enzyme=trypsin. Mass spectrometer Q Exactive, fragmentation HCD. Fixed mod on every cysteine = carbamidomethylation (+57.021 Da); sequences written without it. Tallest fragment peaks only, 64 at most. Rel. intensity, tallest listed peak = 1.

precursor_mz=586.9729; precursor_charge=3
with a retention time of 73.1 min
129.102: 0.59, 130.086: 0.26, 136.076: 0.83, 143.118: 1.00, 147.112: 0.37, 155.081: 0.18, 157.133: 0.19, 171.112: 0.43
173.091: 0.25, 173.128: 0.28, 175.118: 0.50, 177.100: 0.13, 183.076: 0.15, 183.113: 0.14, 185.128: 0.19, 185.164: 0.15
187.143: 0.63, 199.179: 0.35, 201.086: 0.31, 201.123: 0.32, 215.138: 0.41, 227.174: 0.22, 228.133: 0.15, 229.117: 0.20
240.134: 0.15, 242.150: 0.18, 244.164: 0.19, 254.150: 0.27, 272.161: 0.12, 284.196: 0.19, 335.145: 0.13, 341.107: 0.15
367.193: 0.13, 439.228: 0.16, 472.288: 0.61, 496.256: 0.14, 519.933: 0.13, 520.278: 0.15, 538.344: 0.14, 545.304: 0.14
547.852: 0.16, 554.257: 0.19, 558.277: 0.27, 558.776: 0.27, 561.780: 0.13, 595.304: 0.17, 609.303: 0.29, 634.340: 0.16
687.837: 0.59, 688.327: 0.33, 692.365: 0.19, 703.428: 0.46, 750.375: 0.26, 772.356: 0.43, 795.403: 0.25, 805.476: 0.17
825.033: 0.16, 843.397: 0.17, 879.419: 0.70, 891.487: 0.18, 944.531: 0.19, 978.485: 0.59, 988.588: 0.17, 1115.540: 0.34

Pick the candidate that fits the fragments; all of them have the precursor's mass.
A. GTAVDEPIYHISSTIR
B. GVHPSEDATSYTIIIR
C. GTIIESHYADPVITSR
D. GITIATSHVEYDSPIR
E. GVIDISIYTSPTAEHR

Choice D (GITIATSHVEYDSPIR). b and y ions matched to peaks: 2 for A, 1 for B, 3 for C, 10 for D and 1 for E.

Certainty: secure
Assignments: imm. Y (136.08), a2+ (143.12), b2+ (171.11), y1+ (175.12), y4-NH3++ (228.13), a3+ (244.16), b3-H2O+ (254.15), b3+ (272.16), y4+ (472.29), b10-H2O++ (496.26), y9++ (558.28), y9++ isotope (558.78), b13++ (687.84), y6+ (750.38), y7+ (879.42), y8+ (978.49), y9+ (1115.54)